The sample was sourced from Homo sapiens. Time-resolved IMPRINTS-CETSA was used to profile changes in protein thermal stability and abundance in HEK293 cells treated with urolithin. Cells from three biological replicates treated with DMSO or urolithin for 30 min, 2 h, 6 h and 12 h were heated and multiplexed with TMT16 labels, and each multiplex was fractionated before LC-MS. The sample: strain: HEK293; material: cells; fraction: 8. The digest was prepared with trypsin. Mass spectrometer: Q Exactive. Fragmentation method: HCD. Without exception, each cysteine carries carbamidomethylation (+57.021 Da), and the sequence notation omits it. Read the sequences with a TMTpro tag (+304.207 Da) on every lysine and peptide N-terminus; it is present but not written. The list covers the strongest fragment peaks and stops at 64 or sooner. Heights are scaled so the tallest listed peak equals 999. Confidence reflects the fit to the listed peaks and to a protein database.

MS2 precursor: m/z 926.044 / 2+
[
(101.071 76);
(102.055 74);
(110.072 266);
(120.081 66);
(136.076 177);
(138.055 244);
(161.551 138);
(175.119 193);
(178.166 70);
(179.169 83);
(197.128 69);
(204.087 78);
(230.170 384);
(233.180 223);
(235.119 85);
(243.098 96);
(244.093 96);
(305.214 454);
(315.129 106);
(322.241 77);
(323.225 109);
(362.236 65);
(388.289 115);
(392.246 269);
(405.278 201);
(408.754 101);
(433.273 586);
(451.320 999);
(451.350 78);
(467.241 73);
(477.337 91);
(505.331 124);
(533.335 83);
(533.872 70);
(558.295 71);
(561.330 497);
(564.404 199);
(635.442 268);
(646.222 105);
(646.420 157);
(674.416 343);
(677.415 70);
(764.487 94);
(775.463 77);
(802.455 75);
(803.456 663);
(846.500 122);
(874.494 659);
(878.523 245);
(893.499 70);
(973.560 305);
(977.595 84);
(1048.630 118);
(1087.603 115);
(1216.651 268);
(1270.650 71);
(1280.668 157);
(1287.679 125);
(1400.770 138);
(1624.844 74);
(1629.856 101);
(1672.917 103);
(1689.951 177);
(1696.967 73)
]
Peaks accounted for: y1+ 451.320; y2+ 564.404; y3+ 635.442; y4+ 764.487; y5+ 878.523; y6+ 977.595; y7+ 1048.630; b1+ 433.273; b2+ 561.330; b3+ 674.416; b4+ 803.456; b5+ 874.494; b6+ 973.560; b7+ 1087.603; b8+ 1216.651; b9+ 1287.679; b10+ 1400.770; b9-NH3+ 1270.650; a1+ 405.278; a2+ 533.335; a3+ 646.420; a4+ 775.463; a5+ 846.500; int(NE) 244.093; int(NEA) 315.129; Imm-Q 101.071; Imm-E 102.055; whole tag 305.214
Suggested sequence: QQLEAVNEAIK (0.99)
PTMs: only the fixed ones
Calculated mass: 1850.0759 Da
Bonds covered: 10 of 10
Order not shown by the fragments: none